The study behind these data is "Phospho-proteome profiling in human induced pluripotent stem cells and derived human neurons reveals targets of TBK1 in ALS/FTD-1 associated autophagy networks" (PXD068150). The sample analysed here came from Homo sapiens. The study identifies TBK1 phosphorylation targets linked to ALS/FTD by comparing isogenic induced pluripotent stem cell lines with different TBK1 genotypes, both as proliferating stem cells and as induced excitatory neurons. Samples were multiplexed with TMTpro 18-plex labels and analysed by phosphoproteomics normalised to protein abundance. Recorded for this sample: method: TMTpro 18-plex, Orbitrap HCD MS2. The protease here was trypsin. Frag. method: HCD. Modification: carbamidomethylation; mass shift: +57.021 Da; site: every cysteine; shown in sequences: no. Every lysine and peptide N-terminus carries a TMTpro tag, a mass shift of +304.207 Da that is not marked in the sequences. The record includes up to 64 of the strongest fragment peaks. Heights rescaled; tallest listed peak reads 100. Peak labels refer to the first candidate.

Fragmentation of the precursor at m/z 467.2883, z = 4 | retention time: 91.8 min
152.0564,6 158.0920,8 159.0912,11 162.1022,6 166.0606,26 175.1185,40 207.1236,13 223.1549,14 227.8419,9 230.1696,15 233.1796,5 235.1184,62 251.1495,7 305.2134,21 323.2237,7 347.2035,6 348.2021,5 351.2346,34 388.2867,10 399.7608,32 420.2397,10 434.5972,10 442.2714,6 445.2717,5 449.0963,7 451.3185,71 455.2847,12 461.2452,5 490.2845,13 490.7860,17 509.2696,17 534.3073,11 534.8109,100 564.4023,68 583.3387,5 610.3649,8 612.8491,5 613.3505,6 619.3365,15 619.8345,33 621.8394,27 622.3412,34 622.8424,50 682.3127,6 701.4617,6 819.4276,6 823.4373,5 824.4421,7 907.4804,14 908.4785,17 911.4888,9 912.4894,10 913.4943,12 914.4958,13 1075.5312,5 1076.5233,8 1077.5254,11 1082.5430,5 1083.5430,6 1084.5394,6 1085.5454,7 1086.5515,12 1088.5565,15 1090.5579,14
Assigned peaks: 451.3185 = y1, 564.4023 = y2, 701.4617 = y3, 351.2346 = y3²⁺, 399.7608 = y4²⁺, 534.8109 = b4²⁺, 583.3387 = b5²⁺, 348.2021 = internal-PHI, 305.2134 = cleaved tag
Ranking:
1) EKSDPHIK 0.95
Error: +2.6 ppm; Explained intensity: 32%; Organism: Homo sapiens; Neutral mass: 1865.124 Da; Order not shown by the fragments: E1-D4